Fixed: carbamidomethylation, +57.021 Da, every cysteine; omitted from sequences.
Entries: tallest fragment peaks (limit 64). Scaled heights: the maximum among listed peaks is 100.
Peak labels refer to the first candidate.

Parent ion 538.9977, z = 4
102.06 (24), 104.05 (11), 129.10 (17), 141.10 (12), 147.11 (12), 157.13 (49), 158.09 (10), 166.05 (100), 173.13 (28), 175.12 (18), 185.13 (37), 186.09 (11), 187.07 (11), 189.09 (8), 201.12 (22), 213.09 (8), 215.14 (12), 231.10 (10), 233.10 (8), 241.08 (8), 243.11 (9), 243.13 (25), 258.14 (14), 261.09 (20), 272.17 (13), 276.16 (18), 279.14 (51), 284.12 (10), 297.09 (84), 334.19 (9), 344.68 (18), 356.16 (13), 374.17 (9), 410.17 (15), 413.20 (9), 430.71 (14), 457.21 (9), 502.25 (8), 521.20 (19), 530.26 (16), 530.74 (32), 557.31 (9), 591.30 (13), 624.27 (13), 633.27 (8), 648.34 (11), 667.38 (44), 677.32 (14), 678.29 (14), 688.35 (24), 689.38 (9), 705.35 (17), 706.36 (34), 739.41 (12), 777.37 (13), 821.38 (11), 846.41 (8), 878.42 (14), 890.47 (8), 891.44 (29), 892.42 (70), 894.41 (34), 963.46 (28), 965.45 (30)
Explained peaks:
147.11 y1
276.16 y2
591.30 y5
688.35 y6
344.68 y6++
201.12 b2
633.27 b12++
129.10 y1-H2O
258.14 y2-H2O
624.27 b12-H2O++
173.13 a2
102.06 E immonium
Top candidate: VTHESSAHEGQ(+0.98)TEAPSIDEK (confidence 55%); or VTHESSAHEGQTEAPSIDEK selected as M+1 (confidence 20%); or something unlisted (confidence 25%)
Either deamidation, or the instrument picked a heavier isotope.
Measured neutral mass: 2151.962 Da

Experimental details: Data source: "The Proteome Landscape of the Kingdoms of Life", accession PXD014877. Conditions of this sample: organism: Gallus gallus; fraction: high-pH fraction 7. The protease here was trypsin. Which instrument and fragmentation? Q Exactive and HCD.